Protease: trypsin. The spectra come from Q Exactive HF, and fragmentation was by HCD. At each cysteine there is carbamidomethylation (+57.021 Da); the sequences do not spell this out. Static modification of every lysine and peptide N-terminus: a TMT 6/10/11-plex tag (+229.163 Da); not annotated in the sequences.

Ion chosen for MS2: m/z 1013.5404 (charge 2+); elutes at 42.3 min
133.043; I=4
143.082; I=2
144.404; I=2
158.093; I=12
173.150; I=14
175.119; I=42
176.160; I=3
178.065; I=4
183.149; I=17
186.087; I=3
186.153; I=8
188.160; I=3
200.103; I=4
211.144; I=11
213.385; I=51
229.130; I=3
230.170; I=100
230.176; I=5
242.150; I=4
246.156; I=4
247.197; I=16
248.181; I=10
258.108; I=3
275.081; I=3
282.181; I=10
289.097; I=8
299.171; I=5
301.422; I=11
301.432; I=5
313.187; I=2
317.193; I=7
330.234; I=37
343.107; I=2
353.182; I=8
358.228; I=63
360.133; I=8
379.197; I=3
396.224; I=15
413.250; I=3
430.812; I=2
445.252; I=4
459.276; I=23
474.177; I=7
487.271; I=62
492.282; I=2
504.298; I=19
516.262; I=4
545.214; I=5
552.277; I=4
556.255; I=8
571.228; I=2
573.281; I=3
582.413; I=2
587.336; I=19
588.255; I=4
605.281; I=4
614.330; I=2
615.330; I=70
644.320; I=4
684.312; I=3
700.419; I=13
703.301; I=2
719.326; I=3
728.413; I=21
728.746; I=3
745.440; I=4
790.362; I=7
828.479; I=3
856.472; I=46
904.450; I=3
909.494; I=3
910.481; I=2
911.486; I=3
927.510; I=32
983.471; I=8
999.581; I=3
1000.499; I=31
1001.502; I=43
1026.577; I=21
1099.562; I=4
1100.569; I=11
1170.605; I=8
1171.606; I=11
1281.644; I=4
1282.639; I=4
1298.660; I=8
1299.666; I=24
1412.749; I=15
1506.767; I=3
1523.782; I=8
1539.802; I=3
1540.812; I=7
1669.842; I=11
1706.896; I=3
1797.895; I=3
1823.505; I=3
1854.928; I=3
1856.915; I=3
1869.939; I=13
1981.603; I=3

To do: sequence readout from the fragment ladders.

Taking the precursor at m/z 1013.5404 with its charge of 2+, we get a neutral mass of 2025.066 Da.

y-ion series, C-terminus onward, starting at 19.018 (water plus a proton):
y1 175.119: +156.101 = R
y2 246.156: +71.037 = A
y3 317.193: +71.037 = A
y4 445.252: +128.059 = Q
y5 605.281: +160.029 = C(+57.02)
y6 719.326: +114.045 = N
y7 790.362: +71.036 = A
y9 1000.499: +210.137 = possibly L/I + P
y10 1099.562: +99.063 = V
y11 1170.605: +71.043 = A
y12 1298.660: +128.055 = Q
y14 1539.802: +241.142 = possibly L/I + Q
From: last y ion; to: whole peptide (MH+); difference: 486.27 = possibly A + W, or E + Q, after taking off the terminal +229.16

In the b series, reading runs from the N-terminus and begins at a proton (1.007):
b1 358.228: +357.221 = Q with the terminal +229.16
b2 487.271: +129.043 = E
b3 615.330: +128.059 = Q
b4 728.413: +113.083 = L/I
b5 856.472: +128.059 = Q
b6 927.510: +71.038 = A
b7 1026.577: +99.067 = V

That gives QEQLQAV<gap 210.137>ANCQAAR; these steps do not settle the rest. Each L may be isoleucine.

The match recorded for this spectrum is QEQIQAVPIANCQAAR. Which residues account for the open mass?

Gap 210.137 -> PI (210.137)
The peptide's calculated mass is 2025.063 Da.

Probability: 99%
What each peak is: 133.043 imm. C(cam); 143.082 int(AA); 158.093 y1-NH3; 175.119 y1; 183.149 int(PI-CO); 186.087 int(AN); 200.103 int(QA); 211.144 int(PI); 229.130 y2-NH3; 230.170 cleaved tag; 242.150 int(QI); 246.156 y2; 258.108 int(EQ); 275.081 int(NC); 282.181 int(PIA); 289.097 int(CQ); 299.171 int(QAV); 313.187 int(IQA); 317.193 y3; 330.234 a1; 358.228 b1; 360.133 int(CQA); 396.224 int(QAVP); 445.252 y4; 459.276 a2; 474.177 int(ANCQ); 487.271 b2; 556.255 int(PIANC); 587.336 a3; 588.255 y5-NH3; 605.281 y5; 615.330 b3; 684.312 int(PIANCQ); 700.419 a4; 719.326 y6; 728.413 b4; 790.362 y7; 828.479 a5; 856.472 b5; 909.494 b6-H2O; 910.481 b6-NH3; 911.486 b6-NH3 iso1; 927.510 b6; 983.471 y9-NH3; 1000.499 y9; 1026.577 b7; 1099.562 y10; 1170.605 y11; 1171.606 y11 iso1; 1281.644 y12-NH3; 1282.639 y12-NH3 iso1; 1298.660 y12; 1539.802 y14